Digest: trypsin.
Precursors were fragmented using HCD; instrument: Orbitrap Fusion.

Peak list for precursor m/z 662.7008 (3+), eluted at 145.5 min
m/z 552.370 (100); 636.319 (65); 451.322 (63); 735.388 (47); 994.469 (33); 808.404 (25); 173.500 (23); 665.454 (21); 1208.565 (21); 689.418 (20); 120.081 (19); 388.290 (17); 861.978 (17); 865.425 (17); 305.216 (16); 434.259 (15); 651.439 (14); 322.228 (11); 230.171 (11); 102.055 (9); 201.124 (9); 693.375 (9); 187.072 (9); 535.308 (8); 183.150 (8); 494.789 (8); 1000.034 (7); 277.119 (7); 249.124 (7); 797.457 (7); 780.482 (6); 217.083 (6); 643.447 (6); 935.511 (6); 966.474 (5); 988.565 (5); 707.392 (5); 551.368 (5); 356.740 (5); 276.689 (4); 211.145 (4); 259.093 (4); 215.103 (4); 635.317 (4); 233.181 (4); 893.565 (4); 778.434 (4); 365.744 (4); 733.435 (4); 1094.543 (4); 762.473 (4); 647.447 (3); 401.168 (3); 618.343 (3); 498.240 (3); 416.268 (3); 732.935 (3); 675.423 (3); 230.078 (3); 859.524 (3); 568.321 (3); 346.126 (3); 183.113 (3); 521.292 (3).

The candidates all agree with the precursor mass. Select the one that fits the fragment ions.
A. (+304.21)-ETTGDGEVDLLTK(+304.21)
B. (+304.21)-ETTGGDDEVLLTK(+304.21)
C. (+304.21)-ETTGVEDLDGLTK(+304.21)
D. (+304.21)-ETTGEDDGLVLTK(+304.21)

Chosen: A ((+304.21)-ETTGDGEVDLLTK(+304.21)). Matched b and y ions per candidate: 12 for A, 9 for B, 7 for C and 7 for D.

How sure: high, 99%
Identified fragments: imm. E (102.055) | internal-GE (187.072) | internal-VD (215.103) | internal-GDG (230.078) | y2²⁺ (276.689) | tag ion (305.216) | internal-DGEV (401.168) | b1 (434.259) | y1 (451.322) | b2 (535.308) | y2 (552.370) | b3-H2O (618.343) | y3-H2O (647.447) | y3 (665.454) | b4 (693.375) | b5 (808.404) | b6 (865.425) | y5 (893.565) | a7 (966.474) | b7 (994.469) | b9 (1208.565)
Likely interfering peptide: (+304.21)-ESDVPLK(+304.21)SEEFEVTK(+304.21) [z=4] - b2 (521.292) | b3 (636.319) | y3 (651.439) | b4 (735.388) | y4 (780.482)